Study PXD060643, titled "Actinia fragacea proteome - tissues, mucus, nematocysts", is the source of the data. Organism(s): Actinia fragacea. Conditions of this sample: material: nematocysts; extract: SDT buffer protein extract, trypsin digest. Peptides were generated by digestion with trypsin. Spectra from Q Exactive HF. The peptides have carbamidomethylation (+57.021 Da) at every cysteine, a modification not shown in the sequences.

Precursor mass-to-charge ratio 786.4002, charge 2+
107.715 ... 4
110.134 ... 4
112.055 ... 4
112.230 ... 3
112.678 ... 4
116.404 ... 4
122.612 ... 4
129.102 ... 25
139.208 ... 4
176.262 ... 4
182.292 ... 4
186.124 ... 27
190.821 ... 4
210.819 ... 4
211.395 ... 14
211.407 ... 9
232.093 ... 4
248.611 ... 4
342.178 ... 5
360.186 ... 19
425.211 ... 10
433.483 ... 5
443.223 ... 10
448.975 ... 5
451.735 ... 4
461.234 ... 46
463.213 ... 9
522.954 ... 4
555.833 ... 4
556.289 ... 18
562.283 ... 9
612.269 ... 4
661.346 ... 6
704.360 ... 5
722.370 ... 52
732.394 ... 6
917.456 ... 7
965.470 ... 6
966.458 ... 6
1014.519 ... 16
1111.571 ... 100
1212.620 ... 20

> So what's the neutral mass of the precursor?
Using (m/z − 1.00728) × 2, the mass is 1570.786 Da.

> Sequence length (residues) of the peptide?
A total of 17 residues.

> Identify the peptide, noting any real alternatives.
SSGKTPPANAVVGGSDK
P(correct): 90%

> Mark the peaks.
463.213 y5, 562.283 y6, 661.346 y7, 732.394 y8, 1014.519 y11, 1111.571 y12, 556.289 y12++, 1212.620 y13, 232.093 b3, 360.186 b4, 461.234 b5, 129.102 y1-H2O, 342.178 b4-H2O, 443.223 b5-H2O, 186.124 GK internal

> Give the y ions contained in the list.
y5, y6, y7, y8, y11, y12 and y13.

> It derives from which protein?
Natterin-4-like (LOC116306141, A0A6P8IY19, Actinia tenebrosa), residues 107 to 123.